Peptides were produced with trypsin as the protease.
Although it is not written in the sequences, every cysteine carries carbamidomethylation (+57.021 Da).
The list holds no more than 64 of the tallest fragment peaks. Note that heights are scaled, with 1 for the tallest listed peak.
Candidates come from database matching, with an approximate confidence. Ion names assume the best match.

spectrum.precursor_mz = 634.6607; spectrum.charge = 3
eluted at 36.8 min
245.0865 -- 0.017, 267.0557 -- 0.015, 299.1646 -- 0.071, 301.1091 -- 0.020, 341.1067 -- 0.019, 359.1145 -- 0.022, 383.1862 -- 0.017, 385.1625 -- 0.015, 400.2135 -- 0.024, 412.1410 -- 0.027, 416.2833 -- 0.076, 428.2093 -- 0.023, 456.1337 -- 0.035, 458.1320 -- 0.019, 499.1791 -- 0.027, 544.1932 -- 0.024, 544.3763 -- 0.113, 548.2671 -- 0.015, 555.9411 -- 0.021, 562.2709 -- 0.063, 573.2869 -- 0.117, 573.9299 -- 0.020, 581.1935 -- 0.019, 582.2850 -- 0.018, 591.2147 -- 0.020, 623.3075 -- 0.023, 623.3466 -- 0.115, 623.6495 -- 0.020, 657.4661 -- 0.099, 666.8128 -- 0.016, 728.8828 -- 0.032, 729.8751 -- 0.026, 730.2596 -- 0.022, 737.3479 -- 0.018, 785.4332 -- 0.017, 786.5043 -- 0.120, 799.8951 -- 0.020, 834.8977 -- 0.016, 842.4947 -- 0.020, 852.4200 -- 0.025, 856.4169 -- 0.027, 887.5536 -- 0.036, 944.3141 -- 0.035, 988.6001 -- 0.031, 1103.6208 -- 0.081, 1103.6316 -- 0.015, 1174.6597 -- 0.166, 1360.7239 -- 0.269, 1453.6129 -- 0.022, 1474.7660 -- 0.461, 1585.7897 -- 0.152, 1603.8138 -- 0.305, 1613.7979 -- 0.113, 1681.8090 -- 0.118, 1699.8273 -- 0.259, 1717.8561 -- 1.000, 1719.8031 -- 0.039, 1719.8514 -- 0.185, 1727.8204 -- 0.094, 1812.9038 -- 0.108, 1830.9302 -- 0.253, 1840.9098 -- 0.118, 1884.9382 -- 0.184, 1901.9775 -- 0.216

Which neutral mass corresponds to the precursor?
1900.960 Da; that is (m/z − 1.00728) times 3.

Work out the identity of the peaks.
416.2833 is y4; 544.3763 is y5 +K; 657.4661 is y6 +I; 786.5043 is y7 +E; 887.5536 is y8 +T; 988.6001 is y9 +T; 1103.6316 is y10 +D; 1174.6597 is y11 +A; 623.3466 is y12++ +A; 1360.7239 is y13 +D; 1474.7660 is y14 +N; 1603.8138 is y15 +E; 1717.8561 is y16 +N; 573.2869 is y16+++; 1830.9302 is y17 +L; 299.1646 is b3 +ALN; 428.2093 is b4 +E; 728.8828 is y14-H2O++; 1585.7897 is y15-H2O; 1699.8273 is y16-H2O; 1812.9038 is y17-H2O; 400.2135 is a4; 1901.9775 is parent

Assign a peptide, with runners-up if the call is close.
ALNENDAADTTEIKGLVK
P(correct): 0.99
Could also be: n/a